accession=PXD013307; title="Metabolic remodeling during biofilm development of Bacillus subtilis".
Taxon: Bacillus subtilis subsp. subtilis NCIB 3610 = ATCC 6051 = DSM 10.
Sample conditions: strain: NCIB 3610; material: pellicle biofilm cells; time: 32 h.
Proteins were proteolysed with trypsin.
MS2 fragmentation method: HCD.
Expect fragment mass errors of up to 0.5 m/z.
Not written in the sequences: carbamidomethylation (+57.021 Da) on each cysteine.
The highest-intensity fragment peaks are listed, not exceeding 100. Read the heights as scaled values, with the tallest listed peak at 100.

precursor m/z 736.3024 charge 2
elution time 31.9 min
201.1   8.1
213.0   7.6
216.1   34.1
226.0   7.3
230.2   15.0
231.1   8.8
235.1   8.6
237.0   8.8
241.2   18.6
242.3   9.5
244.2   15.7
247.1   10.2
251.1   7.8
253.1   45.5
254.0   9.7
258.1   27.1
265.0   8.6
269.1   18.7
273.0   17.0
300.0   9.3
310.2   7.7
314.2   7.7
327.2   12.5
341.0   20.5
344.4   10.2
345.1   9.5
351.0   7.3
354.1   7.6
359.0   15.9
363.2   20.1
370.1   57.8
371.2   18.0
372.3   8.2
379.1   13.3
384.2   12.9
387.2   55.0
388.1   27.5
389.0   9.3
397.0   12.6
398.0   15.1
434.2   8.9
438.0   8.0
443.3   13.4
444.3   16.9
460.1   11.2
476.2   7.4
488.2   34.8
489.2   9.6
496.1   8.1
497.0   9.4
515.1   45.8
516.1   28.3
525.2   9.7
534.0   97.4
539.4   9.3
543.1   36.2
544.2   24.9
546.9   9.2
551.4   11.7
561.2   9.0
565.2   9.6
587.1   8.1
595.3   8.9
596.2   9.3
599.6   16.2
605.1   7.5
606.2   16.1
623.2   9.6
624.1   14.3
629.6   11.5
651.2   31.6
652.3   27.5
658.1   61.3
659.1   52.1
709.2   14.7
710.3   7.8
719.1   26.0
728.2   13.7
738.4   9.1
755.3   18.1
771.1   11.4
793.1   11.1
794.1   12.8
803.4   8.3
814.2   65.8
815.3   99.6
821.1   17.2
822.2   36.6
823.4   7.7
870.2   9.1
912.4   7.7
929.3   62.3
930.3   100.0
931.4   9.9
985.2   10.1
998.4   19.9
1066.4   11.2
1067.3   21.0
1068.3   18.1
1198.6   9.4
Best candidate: (-17.03)-QYMHDYYTPDR - near certain, 99%
Modifications: cyclisation to pyroglutamate on the N-terminus
Molecular formula: C66H86N16O21S
Monoisotopic mass: 1470.5874 Da
Backbone bonds with an ion: 6 of 10
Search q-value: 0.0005
Protein: Uncharacterized zinc protease YmxG (ymxG, Q04805)
Taxon: Bacillus subtilis
Observed mass: 1470.590 Da
What each peak is: 814.2 = y6, 929.3 = y7, 658.1 = b5, 387.2 = y3, 515.1 = a4, 543.1 = b4, 488.2 = y4, 651.2 = y5, 1067.3 = b8-H2O, 821.1 = b6, 273.0 = y2-NH3, 1066.4 = y8, 247.1 = a2, 489.2 = y4 iso1, 912.4 = y7-NH3